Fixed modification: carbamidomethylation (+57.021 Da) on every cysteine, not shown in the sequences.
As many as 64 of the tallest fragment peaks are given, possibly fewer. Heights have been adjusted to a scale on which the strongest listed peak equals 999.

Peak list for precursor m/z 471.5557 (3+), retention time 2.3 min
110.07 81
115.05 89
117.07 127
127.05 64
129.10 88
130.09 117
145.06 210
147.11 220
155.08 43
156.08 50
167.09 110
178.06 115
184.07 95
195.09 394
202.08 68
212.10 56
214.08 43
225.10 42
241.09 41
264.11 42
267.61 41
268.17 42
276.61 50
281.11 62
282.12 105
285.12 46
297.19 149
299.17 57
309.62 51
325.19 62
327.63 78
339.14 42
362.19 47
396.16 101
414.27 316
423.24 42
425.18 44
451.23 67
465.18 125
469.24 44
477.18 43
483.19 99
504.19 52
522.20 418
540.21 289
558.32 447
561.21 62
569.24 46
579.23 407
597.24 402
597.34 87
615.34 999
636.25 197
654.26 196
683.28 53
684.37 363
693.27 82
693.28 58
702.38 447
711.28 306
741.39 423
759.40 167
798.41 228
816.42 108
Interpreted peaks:
m/z 110.07: imm. H
m/z 115.05: int(GG)
m/z 117.07: int(SG-CO)
m/z 127.05: int(SG-H2O)
m/z 129.10: y1-H2O
m/z 130.09: y1-NH3
m/z 145.06: int(SG)
m/z 147.11: y1
m/z 155.08: int(GP)
m/z 167.09: a2
m/z 184.07: int(SGG-H2O)
m/z 195.09: b2
m/z 202.08: int(SGG)
m/z 212.10: int(GPG)
m/z 225.10: int(HS)
m/z 264.11: b3-H2O
m/z 268.17: int(PGI)
m/z 282.12: b3
m/z 299.17: y7-H2O²⁺
m/z 325.19: int(GPGI)
m/z 327.63: b9²⁺
m/z 339.14: b4
m/z 396.16: b5
m/z 414.27: y4
m/z 465.18: b6-H2O
m/z 483.19: b6
m/z 522.20: b7-H2O
m/z 540.21: b7
m/z 558.32: y6
m/z 569.24: a8
m/z 579.23: b8-H2O
m/z 597.24: b8
m/z 597.34: y7-H2O
m/z 615.34: y7
m/z 636.25: b9-H2O
m/z 654.26: b9
m/z 683.28: a10
m/z 684.37: y8-H2O
m/z 693.27: b10-H2O
m/z 702.38: y8
m/z 711.28: b10
m/z 741.39: y9-H2O
m/z 759.40: y9
m/z 798.41: y10-H2O
m/z 816.42: y10
Potential peptides:
#1 GHSGGSGGGGSGSGPGIK, 0.99
Mods: none
Monoisotopic mass: 1411.6440 Da
Bond coverage: 13 of 17
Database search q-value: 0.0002
Order not fixed by the main ion series: G1-H2, S13-G14, P15-I17

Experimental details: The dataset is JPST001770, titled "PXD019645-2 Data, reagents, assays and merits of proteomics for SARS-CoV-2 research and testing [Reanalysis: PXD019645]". Enzyme used for proteolysis: trypsin. Analysis was carried out on Orbitrap Fusion Lumos.